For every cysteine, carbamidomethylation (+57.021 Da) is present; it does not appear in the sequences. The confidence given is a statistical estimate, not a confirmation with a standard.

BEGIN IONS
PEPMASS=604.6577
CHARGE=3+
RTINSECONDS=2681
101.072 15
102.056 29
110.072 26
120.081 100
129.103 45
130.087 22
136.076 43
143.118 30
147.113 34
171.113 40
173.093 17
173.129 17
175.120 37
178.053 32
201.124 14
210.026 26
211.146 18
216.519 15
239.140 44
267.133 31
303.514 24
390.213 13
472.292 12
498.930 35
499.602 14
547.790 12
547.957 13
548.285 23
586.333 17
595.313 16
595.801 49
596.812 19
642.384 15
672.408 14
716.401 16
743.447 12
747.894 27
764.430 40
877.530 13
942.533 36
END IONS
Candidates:
1. AVFPGTQGGPLM(ox)HTIAAK	possible
Measured neutral mass: 1810.951 Da
Fragment annotation: 101.072 [imm Q]; 110.072 [imm H]; 120.081 [imm F]; 129.103 [y1-H2O]; 130.087 [y1-NH3]; 143.118 [a2]; 147.113 [y1]; 171.113 [b2]; 201.124 [y2-NH3]; 498.930 [y15^3]; 547.790 [y11-NH3^2]; 747.894 [y15^2]

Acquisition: Taxonomy: Cohnella sp. Sample conditions: strain: 56 VKM B-36720; genome: JAZDQE000000000; material: culture supernatant (secretome); extract: in-gel tryptic digest. Digestion: trypsin. Instrument and fragmentation method: Q Exactive HF, HCD.